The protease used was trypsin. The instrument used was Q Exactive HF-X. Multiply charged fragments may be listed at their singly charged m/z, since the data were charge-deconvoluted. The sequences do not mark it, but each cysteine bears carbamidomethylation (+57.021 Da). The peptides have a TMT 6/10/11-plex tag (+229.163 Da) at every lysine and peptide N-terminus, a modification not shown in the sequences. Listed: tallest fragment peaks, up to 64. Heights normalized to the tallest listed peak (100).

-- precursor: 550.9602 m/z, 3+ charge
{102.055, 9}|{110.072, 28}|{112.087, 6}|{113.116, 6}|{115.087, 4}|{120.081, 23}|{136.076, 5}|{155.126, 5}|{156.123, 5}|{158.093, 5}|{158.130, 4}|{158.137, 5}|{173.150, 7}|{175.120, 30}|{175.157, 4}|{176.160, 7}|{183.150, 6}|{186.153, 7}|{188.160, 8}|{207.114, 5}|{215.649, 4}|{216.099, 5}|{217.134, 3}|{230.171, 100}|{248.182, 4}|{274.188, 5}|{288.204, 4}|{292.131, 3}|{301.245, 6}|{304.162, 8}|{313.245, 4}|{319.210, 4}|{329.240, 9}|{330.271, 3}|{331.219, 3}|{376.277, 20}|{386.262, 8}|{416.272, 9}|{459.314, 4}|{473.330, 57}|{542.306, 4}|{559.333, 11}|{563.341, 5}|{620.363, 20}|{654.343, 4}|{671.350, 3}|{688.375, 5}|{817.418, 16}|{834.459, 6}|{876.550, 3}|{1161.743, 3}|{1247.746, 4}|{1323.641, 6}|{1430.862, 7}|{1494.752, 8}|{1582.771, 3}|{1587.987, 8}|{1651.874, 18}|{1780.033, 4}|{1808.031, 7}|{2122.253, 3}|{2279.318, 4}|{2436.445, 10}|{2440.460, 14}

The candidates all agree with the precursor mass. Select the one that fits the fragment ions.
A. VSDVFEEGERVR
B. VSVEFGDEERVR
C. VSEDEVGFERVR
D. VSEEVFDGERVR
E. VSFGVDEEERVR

Answer: E

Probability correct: 99%
Fragment ions:
102.06 → Imm-E
112.09 → Imm-R-NH3
120.08 → Imm-F
158.09 → y1-NH3
175.12 → y1
215.65 → y3++
230.17 → whole tag
274.19 → y2
292.13 → int. SFG
301.25 → a1
329.24 → b1
416.27 → b2
542.31 → y4-NH3
559.33 → y4
563.34 → b3
620.36 → b4
671.35 → y5-NH3
688.38 → y5
817.42 → y6
834.46 → b6